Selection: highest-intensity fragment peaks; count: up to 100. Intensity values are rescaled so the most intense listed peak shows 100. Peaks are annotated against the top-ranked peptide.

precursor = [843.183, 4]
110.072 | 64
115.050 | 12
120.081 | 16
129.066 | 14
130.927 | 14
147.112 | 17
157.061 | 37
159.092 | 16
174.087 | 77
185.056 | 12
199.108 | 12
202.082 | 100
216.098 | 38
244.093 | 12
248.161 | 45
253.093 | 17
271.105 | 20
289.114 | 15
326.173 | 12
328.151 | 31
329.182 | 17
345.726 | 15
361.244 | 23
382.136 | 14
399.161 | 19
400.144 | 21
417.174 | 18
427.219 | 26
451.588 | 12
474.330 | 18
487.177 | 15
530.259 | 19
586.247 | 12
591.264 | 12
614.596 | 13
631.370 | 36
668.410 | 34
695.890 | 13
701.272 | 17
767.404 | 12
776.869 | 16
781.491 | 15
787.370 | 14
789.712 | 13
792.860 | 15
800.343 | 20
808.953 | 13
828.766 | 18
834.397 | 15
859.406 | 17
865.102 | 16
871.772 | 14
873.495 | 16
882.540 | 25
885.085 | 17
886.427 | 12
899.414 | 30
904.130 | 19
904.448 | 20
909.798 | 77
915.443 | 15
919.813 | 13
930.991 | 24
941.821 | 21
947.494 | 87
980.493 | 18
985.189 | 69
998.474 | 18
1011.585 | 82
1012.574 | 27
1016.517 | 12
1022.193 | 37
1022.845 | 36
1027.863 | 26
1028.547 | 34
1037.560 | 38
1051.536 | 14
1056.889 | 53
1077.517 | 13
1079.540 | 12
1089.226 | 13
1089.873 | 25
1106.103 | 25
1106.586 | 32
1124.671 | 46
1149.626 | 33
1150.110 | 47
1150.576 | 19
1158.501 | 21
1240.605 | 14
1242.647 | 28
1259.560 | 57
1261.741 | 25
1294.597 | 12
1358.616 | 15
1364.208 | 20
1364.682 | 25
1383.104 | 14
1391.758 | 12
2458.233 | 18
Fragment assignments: y1 +K 147.112; y2 +T 248.161; y3 +I 361.244; y4 +L 474.330; y6 +GH 668.410; y7 +I 781.491; y8 +T 882.540; y9 +E 1011.585; y10 +I 1124.671; y11 +H 1261.741; y11^2 631.370; y12^2 +E 695.890; y15^2 +ELL 873.495; y18^2 +NVD 1037.560; y19^2 +H 1106.103; y21^2 +WS 1242.647; y21^3 828.766; y22^3 +E 871.772; y23^2 +N 1364.208; y23^3 909.798; y24^3 +L 947.494; y25^3 +L 985.189; y26^3 +Q 1027.863; y27^3 +S 1056.889; b2 +NS 202.082; b3 +S 289.114; b4 +Q 417.174; b5 +L 530.259; b8 +LNE 886.427; y18-H2O^2 1028.547; b2-NH3 185.056; b3-H2O 271.105; b4-H2O 399.161; b4-NH3 400.144; a2 174.087; int SQ 216.098; int NE 244.093; int SQL 329.182; immonium H 110.072; immonium W 159.092
Best hit: NSSQLLNEWSHNVDELLEHIETIGHLITK
Estimated confidence: 99%
Also possible: none in contention
Modified residues: none; Elemental formula: C148H233N41O49; Intensity explained: 54%; Bond coverage: 21 of 28; Source protein: 26S proteasome regulatory subunit RPN5 (RPN5, Q12250); Residues: 407-435; Neutral mass: 3368.703 Da

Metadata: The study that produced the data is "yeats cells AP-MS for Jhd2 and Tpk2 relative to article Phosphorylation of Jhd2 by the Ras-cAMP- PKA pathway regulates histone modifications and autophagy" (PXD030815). The biological material was derived from Saccharomyces cerevisiae. The study asks how glucose availability, via the Ras-cAMP-PKA pathway, regulates histone H3K4 trimethylation through phosphorylation of the demethylase Jhd2 by the PKA subunit Tpk2. Affinity purification-mass spectrometry of tagged Jhd2 and Tpk2 from yeast was used to find interacting proteins and to map Jhd2 phosphorylation sites (S321, S340). Recorded for this sample: material: affinity-purified protein complexes from cell lysate; medium: YPD rich medium; time: grown to OD600 1.0; extract: anti-FLAG or IgG bead affinity purification, on-bead trypsin digest. For digestion, trypsin was used. These are HCD spectra acquired on Q Exactive HF.